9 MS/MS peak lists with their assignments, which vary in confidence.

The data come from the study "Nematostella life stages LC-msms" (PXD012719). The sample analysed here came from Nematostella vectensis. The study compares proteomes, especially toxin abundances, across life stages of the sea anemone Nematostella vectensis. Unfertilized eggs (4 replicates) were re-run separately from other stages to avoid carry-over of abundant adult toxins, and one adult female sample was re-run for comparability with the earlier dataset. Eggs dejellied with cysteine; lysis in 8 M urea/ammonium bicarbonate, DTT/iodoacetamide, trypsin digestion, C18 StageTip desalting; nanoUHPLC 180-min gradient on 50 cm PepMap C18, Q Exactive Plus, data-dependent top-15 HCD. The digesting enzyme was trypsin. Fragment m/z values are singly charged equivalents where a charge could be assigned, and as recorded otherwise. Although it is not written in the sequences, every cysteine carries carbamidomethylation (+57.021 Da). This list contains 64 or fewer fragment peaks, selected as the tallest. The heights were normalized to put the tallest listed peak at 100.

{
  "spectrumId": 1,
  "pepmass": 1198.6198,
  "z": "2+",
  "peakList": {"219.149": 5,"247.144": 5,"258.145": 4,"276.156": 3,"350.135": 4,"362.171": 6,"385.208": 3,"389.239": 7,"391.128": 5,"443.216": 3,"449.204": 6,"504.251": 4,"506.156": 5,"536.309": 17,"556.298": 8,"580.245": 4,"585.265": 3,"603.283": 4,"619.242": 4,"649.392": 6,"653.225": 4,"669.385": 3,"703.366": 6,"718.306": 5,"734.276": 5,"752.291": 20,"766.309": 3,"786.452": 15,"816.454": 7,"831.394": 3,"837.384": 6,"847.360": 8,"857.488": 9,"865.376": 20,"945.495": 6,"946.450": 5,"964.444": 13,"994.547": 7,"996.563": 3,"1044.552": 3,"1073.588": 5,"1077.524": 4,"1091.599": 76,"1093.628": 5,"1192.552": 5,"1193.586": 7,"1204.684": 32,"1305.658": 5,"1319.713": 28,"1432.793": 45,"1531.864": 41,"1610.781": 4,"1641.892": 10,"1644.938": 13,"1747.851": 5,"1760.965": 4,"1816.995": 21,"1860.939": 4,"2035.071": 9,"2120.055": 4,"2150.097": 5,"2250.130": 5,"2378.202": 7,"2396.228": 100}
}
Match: VFDSMGDIVLDIPHAHIFLEK - confident
Error: +0.2 ppm
Backbone bonds with an ion: 18 of 20
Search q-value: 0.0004
Protein: Programmed cell death protein 4 (NEMVEDRAFT_v1g233387, A7SMV1)
Residues: 385-405
Fragment ions: 2396.228 (prec), 1091.599 (y9), 1432.793 (y12), 1531.864 (y13), 1204.684 (y10), 1319.713 (y11), 1816.995 (y16), 752.291 (b7), 865.376 (b8), 536.309 (y4), 786.452 (y6), 1644.938 (y14), 964.444 (b9), 2035.071 (y18), 857.488 (y7), 847.360 (b8-H2O), 556.298 (internal PHAHI), 994.547 (y8), 389.239 (y3), 649.392 (y5), 703.366 (internal PHAHIF), 449.204 (b4), 362.171 (b3), 837.384 (a8), 219.149 (a2), 1192.552 (b11), 391.128 (internal DSMG), 734.276 (b7-H2O), 2150.097 (y19), 2250.130 (b20), 247.144 (b2), 1073.588 (y9-H2O), 1747.851 (b16), 1077.524 (b10), 580.245 (b5), 1860.939 (b17), 1610.781 (b15), 350.135 (internal FDS), 258.145 (y2-H2O), 276.156 (y2), 385.208 (internal GDIV), 443.216 (internal PHAH)

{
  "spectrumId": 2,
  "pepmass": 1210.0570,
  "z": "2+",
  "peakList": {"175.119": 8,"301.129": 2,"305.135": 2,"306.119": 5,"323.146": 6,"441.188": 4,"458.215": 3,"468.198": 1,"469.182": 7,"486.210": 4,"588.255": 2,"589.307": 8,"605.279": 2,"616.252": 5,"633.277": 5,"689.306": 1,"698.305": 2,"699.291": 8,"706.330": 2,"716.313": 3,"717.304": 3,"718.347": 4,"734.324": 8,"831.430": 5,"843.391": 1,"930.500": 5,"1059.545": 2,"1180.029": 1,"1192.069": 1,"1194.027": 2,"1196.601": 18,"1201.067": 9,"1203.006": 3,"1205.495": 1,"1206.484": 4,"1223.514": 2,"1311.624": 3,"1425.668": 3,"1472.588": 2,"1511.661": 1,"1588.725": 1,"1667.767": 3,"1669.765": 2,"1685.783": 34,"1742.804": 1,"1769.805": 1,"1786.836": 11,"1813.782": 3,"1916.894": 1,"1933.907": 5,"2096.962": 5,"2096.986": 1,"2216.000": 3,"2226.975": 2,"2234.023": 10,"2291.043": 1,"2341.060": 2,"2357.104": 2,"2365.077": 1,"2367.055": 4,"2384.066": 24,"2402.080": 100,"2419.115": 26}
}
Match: QGHYFTPYNDHEVLEGNKDR - confident
Error: +0.2 ppm
Backbone bonds with an ion: 16 of 19
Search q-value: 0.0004
Protein: Uncharacterized protein (NEMVEDRAFT_v1g247592, A7SV43)
Residues: 744-763
Fragment ions: 1685.783 (y14), 2419.115 (prec), 1196.601 (y10), 1786.836 (y15), 2234.023 (y18), 589.307 (y5), 734.324 (b6), 175.119 (y1), 469.182 (b4-NH3), 323.146 (b3), 2096.962 (y17), 1933.907 (y16), 633.277 (b5), 306.119 (b3-NH3), 831.430 (y7), 616.252 (b5-NH3), 930.500 (y8), 718.347 (y6), 486.210 (b4), 1206.484 (b10-NH3), 2216.000 (y18-H2O), 717.304 (b6-NH3), 1425.668 (y12), 1667.767 (y14-H2O), 458.215 (a4), 1311.624 (y11), 716.313 (b6-H2O), 1813.782 (b15-NH3), 1059.545 (y9), 1223.514 (b10), 605.279 (a5), 1472.588 (b12-NH3), 301.129 (internal HY), 305.135 (b3-H2O), 2226.975 (b19-H2O), 706.330 (a6), 1205.495 (b10-H2O), 1769.805 (y15-NH3), 468.198 (b4-H2O), 843.391 (y14++), 2291.043 (y19), 1588.725 (y13)

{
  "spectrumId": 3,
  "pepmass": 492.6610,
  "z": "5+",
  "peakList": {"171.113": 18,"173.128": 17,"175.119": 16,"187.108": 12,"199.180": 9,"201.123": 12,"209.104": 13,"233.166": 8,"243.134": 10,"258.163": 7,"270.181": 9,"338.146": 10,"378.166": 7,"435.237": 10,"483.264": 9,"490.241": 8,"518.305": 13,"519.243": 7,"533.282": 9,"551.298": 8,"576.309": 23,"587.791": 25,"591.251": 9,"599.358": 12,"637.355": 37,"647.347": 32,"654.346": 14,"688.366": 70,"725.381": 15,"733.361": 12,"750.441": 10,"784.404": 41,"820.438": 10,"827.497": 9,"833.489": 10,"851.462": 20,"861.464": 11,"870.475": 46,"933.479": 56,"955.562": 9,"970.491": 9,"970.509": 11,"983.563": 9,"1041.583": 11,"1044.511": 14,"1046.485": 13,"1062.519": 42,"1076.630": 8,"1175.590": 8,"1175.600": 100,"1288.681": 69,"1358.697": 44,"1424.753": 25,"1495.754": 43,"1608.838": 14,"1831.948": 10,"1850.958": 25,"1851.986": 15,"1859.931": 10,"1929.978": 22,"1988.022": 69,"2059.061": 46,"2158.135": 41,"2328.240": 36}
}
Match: MGIVAHEILHALGFWHEQSRK - confident
Error: -0.2 ppm
Backbone bonds with an ion: 14 of 20
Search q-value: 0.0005
Protein: Metalloendopeptidase (NEMVEDRAFT_v1g7293, A7T4M8)
Residues: 23-43
Fragment ions: 1988.022 (y16), 2059.061 (y17), 1358.697 (y11), 1495.754 (y12), 784.404 (y6), 2158.135 (y18), 2328.240 (y20), 647.347 (y5), 1850.958 (y15), 587.791 (y9++), 1608.838 (y13), 518.305 (y4), 861.464 (y14++), 338.146 (internal AHE), 270.181 (internal GIV), 970.491 (y7), 551.298 (b10++)

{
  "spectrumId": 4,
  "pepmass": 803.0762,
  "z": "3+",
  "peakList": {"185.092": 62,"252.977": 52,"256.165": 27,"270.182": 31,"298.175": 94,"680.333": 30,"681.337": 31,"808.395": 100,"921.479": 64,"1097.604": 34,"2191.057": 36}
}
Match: [Acetyl]-AALGQEEYPSLATLLQDVYQR - probable
Error: +0.0 ppm
Backbone bonds with an ion: 5 of 20
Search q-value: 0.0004
Protein: MMS19 nucleotide excision repair protein (NEMVEDRAFT_v1g212030, A7SGP8)
Residues: 2-22
Fragment ions: 808.395 (y6), 298.175 (b3), 921.479 (y7), 185.092 (b2), 270.182 (a3), 680.333 (y5)

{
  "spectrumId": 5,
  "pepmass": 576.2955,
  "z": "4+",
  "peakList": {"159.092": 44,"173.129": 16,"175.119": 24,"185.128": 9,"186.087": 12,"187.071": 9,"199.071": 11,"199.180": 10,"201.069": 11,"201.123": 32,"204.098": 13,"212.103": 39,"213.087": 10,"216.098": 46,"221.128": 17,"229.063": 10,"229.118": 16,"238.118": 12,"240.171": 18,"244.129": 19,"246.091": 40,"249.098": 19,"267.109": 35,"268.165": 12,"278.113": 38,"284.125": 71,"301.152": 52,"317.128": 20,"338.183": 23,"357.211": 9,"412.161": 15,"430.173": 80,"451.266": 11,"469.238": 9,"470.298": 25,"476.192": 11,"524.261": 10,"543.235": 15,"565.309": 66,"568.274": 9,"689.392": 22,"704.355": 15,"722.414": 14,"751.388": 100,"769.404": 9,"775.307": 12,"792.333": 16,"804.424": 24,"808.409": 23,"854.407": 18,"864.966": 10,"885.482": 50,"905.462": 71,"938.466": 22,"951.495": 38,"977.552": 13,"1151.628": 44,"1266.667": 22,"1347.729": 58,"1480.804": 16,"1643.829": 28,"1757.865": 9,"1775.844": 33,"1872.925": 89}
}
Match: MNATATELKGESEAVKDLLPNA - possible
Fragment ions: 284.125 (y3-NH3), 301.152 (y3), 246.091 (b2), 1775.844 (b17), 317.128 (b3), 204.098 (y2), 186.087 (y2-H2O), 229.063 (b2-NH3), 187.071 (y2-NH3)

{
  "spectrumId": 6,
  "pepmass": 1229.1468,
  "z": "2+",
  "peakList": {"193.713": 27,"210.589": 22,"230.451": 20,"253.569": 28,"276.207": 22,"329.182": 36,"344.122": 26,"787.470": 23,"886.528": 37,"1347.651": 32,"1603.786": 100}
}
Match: GSALVILAEGAEEMEAVITADVLR - possible
Fragment ions: 1603.786 (y15), 886.528 (y8), 329.182 (b4), 787.470 (y7)

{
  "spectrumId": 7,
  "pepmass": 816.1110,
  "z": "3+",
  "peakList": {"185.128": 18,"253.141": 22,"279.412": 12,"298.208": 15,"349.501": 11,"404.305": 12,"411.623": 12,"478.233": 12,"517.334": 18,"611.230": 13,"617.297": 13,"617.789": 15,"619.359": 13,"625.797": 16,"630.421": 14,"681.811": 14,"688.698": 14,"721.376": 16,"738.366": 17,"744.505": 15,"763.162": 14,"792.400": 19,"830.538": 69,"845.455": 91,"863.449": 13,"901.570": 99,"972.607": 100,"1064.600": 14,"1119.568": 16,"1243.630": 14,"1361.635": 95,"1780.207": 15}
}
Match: ATFAELREEADQLAASLLSLGIK - probable
Error: -0.1 ppm
Backbone bonds with an ion: 7 of 22
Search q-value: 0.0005
Protein: Medium-chain acyl-CoA ligase ACSF2, mitochondrial (NEMVEDRAFT_v1g237955, A7RFX5)
Residues: 98-120
Fragment ions: 972.607 (y10), 901.570 (y9), 1361.635 (b12), 830.538 (y8), 185.128 (internal LA), 517.334 (y5), 630.421 (y6), 617.297 (b11++)

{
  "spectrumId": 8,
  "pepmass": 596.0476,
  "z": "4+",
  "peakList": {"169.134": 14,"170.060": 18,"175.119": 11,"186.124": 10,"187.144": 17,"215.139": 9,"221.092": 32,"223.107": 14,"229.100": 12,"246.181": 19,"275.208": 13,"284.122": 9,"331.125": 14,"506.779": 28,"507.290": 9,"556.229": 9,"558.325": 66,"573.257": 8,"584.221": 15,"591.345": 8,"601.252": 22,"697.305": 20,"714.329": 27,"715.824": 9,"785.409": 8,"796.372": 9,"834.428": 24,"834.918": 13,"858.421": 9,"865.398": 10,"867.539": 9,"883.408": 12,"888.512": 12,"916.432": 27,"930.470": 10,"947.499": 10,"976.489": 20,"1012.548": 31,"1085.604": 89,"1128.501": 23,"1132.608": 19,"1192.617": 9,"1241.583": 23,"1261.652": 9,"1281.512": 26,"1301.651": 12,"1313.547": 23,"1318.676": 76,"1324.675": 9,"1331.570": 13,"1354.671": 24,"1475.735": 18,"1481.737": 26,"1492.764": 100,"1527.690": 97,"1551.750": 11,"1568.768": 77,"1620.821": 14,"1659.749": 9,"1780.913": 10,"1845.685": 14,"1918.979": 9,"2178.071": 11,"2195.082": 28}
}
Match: WYNHIVSYGEGKQNFPGEKK - confident
Error: +0.5 ppm
Backbone bonds with an ion: 11 of 19
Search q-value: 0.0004
Protein: Elongation factor 1 beta central acidic region eukaryote domain-containing protein (NEMVEDRAFT_v1g173281, A7SQR0)
Residues: 55-74
Fragment ions: 1568.768 (y14), 1318.676 (y12), 558.325 (y5), 2195.082 (y19), 714.329 (b5), 1481.737 (y13), 834.428 (y15++), 601.252 (b4), 697.305 (b5-NH3), 1132.608 (y10), 584.221 (b4-NH3), 275.208 (y2), 1301.651 (y12-NH3), 883.408 (b7-NH3), 1551.750 (y14-NH3), 2178.071 (y19-NH3), 947.499 (y8), 1780.913 (y16), 930.470 (y8-NH3), 796.372 (b6-NH3), 1261.652 (y11), 284.122 (internal PGE), 1659.749 (b14-NH3), 573.257 (a4)

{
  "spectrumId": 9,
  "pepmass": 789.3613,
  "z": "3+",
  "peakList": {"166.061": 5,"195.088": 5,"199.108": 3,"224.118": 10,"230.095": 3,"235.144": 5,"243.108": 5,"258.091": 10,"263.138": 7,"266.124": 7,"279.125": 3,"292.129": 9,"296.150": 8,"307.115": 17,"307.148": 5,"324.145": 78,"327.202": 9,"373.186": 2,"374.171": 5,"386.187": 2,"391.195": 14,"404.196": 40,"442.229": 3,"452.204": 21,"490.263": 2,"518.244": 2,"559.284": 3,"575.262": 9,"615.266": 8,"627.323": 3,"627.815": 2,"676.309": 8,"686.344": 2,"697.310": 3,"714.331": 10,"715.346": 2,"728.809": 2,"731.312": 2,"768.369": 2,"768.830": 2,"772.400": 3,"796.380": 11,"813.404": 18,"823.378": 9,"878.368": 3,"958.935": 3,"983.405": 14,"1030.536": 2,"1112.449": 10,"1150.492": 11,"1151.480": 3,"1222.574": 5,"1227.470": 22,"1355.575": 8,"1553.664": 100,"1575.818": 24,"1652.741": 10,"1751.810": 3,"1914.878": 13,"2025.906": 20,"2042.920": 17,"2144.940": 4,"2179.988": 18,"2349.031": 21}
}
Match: WHQYVVPTKDECFTGNPCK - confident
Error: +0.0 ppm
Backbone bonds with an ion: 16 of 18
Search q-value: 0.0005
Protein: EGF-like domain-containing protein (NEMVEDRAFT_v1g232062, A7RNR1)
Residues: 149-167
Fragment ions: 1553.664 (y13), 324.145 (b2), 404.196 (y3), 1227.470 (y10), 452.204 (b3), 2025.906 (y17-NH3), 813.404 (b6), 2179.988 (y18), 2042.920 (y17), 983.405 (y8), 391.195 (internal QYV), 1914.878 (y16), 796.380 (b6-NH3), 714.331 (b5), 1652.741 (y14), 258.091 (internal PC), 1112.449 (y9), 327.202 (internal PTK), 575.262 (y5), 292.129 (internal QY), 823.378 (y7), 676.309 (y6), 296.150 (a2), 615.266 (b4), 1355.575 (y11), 263.138 (internal YV), 266.124 (internal HQ), 235.144 (internal YV-CO), 697.310 (b5-NH3), 1751.810 (y15), 199.108 (internal PT), 442.229 (internal PTKD), 230.095 (internal PC-CO), 728.809 (y12++), 686.344 (a5), 518.244 (y4), 768.830 (y13-NH3++), 490.263 (internal QYVV), 627.815 (b10++), 386.187 (y3-H2O)